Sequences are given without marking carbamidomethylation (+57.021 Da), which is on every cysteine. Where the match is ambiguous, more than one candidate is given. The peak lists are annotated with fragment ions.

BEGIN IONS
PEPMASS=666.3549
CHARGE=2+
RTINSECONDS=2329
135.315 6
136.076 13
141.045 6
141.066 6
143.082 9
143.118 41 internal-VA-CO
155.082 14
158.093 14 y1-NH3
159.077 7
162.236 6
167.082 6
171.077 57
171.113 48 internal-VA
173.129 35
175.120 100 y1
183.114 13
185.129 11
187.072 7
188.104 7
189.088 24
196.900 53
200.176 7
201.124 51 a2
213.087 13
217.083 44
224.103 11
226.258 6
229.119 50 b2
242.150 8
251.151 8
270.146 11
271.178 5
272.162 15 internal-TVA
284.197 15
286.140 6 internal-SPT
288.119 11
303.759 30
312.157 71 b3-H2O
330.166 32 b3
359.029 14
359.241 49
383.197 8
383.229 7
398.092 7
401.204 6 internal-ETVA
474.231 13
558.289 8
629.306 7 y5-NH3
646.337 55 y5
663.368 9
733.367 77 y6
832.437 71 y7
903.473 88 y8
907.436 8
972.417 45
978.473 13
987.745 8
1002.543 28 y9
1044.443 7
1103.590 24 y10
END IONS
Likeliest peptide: VETVAVSPTICR
Estimated confidence: confident
Lower-ranked matches: n/a
Modifications: only the fixed ones
Chemical formula: C56H98N16O19S
Calculated monoisotopic mass: 1330.6915 Da
Mass error: +2.8 ppm
Share of listed intensity explained: 55%
Cleavages seen: 7 of 11
From protein: NADH dehydrogenase [ubiquinone] flavoprotein 1, mitochondrial (NDUFV1, A0A9L0R3F8)
Position in protein: 245-256
Cleavage: one end was not made by the enzyme
Order not fixed by the main ion series: V1-E2, P8-C11

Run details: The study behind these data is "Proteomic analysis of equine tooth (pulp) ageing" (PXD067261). The biological source of the sample is Equus caballus. Sample details: material: dental pulp of cheek tooth; extract: guanidine hydrochloride extract. Digestion enzyme: trypsin. The instrument used was Q Exactive HF.